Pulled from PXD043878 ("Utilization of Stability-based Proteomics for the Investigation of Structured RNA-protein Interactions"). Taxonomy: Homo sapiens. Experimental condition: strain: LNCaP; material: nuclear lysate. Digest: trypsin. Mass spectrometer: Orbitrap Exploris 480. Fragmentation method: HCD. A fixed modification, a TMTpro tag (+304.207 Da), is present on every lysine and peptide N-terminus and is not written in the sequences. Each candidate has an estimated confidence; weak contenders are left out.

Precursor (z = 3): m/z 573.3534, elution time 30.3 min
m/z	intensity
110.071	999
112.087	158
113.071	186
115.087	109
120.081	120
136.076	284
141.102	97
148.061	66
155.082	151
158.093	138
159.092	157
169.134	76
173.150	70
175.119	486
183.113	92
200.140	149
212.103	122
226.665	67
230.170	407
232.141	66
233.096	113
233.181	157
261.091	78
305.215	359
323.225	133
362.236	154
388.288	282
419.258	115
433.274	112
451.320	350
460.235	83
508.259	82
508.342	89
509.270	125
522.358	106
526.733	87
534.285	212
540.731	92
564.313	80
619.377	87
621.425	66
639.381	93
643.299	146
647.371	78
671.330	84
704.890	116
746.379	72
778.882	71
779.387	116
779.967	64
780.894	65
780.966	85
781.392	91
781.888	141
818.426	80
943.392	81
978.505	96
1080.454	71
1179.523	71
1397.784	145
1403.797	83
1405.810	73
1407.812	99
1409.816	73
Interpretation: NDLKMGK [90%]
Mods: only the fixed ones; Formula: C57[13C]21H135N13[15N]6O20S; Calculated mass: 1717.0378 Da; Precursor error: +0.3 ppm; Backbone bonds with an ion: 6 of 6; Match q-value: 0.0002; Protein: Peptidyl-tRNA hydrolase 2, mitochondrial (PTRH2, Q9Y3E5)
Ion assignments:
intact tag	305.215
y1	451.320
b2	534.285
b1	419.258
y3	639.381
y2	508.342
a3	619.377
b3	647.371